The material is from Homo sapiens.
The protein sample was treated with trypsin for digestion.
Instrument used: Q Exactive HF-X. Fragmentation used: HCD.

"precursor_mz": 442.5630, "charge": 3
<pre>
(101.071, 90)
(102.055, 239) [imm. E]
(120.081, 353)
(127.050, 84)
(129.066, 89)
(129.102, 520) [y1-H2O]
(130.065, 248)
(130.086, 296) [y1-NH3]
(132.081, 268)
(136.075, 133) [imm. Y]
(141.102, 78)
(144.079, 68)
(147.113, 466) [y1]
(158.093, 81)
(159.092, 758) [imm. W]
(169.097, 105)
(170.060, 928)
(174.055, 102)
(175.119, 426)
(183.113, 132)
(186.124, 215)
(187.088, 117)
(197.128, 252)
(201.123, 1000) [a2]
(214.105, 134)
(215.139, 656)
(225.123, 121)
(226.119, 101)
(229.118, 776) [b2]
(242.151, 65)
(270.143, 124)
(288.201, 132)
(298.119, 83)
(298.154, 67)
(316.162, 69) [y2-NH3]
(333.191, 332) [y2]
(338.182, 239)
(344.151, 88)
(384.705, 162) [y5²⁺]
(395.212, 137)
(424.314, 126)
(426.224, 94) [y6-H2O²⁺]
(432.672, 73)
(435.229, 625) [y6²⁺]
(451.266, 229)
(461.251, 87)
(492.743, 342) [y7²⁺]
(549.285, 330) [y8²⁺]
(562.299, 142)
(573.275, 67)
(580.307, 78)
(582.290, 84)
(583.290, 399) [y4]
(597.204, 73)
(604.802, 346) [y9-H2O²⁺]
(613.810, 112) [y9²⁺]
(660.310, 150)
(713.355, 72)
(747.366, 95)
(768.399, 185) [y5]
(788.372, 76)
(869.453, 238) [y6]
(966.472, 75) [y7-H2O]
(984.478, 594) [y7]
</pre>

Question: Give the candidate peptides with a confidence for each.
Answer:
* VEIDTK[Carbamidomethyl]SYWK (90%)

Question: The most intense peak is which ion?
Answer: m/z 201.123 is a2: the first 2 residues (VE), charge 1+, minus CO.

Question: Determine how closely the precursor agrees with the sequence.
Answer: That is an error of +0.6 ppm, since the calculated m/z is 442.5627.

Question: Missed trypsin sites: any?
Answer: None were missed.